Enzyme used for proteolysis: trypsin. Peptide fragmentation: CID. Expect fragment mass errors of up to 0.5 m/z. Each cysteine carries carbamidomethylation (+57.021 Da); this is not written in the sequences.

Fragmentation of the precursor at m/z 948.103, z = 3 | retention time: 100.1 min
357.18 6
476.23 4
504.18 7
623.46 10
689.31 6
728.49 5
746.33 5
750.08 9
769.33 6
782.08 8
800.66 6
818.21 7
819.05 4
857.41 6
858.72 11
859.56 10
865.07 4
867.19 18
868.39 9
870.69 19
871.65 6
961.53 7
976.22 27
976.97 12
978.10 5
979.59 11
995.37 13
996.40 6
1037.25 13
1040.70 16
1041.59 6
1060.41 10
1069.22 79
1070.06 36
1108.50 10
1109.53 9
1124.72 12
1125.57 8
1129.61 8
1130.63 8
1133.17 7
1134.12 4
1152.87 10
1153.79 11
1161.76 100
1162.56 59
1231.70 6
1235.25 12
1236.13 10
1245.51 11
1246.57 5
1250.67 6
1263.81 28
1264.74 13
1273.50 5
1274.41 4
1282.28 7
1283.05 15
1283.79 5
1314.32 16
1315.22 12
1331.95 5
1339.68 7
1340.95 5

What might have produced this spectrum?
1. QSTGFGQGESISTM[Oxidation]GLHLQYENAENK (99%)

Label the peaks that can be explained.
b4-NH3 = 357.18 | b5-NH3 = 504.18 | y10++ = 623.46 | b7-NH3 = 689.31 | b8-NH3 = 746.33 | y13++ = 782.08 | y17++ = 976.22 | b19-H2O++ = 979.59 | y8 = 995.37 | y8 M+1 = 996.40 | y18++ = 1040.70 | y19++ = 1069.22 | y9 = 1108.50 | y20++ = 1133.17 | y21++ = 1161.76 | y22++ = 1235.25 | y10 = 1245.51 | y10 M+1 = 1246.57 | y23++ = 1263.81 | b24-NH3++ or b24-H2O++ = 1283.05 | y24++ = 1314.32 | b25-H2O++ = 1339.68